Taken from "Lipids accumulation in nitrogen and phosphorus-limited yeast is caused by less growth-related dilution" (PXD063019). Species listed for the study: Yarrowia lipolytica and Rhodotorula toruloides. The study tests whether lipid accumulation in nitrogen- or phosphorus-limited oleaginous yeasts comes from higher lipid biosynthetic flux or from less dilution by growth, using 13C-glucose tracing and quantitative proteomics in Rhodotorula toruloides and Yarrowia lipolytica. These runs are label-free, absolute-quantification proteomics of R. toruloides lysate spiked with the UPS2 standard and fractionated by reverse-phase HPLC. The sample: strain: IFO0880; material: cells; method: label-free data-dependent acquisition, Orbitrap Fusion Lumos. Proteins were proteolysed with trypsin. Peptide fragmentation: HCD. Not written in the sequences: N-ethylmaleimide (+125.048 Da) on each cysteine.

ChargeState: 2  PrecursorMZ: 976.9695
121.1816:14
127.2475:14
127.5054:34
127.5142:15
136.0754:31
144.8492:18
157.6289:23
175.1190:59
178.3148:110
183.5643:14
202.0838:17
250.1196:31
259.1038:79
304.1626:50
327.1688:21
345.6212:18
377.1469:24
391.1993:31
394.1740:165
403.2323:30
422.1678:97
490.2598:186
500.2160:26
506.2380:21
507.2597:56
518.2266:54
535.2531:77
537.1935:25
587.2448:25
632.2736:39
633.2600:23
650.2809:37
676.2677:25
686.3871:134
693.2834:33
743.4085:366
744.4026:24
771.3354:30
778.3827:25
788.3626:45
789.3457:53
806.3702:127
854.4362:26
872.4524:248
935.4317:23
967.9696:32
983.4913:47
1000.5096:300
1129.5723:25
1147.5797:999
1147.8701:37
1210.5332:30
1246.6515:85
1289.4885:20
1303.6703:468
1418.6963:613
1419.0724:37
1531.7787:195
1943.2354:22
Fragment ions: 136.0754 is immonium Y; 175.1190 is y1; 202.0838 is internal SN; 259.1038 is b3; 304.1626 is y2; 391.1993 is internal NYL; 394.1740 is a4; 403.2323 is y3; 422.1678 is b4; 490.2598 is y4; 507.2597 is a5; 518.2266 is b5-NH3; 535.2531 is b5; 632.2736 is b6-H2O; 633.2600 is b6-NH3; 650.2809 is b6; 686.3871 is y6; 743.4085 is y7; 788.3626 is b8-H2O; 789.3457 is b8-NH3; 806.3702 is b8; 854.4362 is y8-H2O; 872.4524 is y8; 935.4317 is b9-H2O; 967.9696 is p-H2O^2; 983.4913 is y9-NH3; 1000.5096 is y9; 1129.5723 is y10-H2O; 1147.5797 is y10; 1210.5332 is b11; 1246.6515 is y11; 1303.6703 is y12; 1418.6963 is y13; 1531.7787 is y14
Top candidate: GSNYLDGVFQEGPVSVER
Probability: 99%
Molecular formula: C85H129N23O30
Theoretical neutral mass: 1951.9276 Da
Precursor error: -1.6 ppm
Intensity explained: 88%
Observed mass: 1951.924 Da
Order not shown by the fragments: G1-N3, P13-V14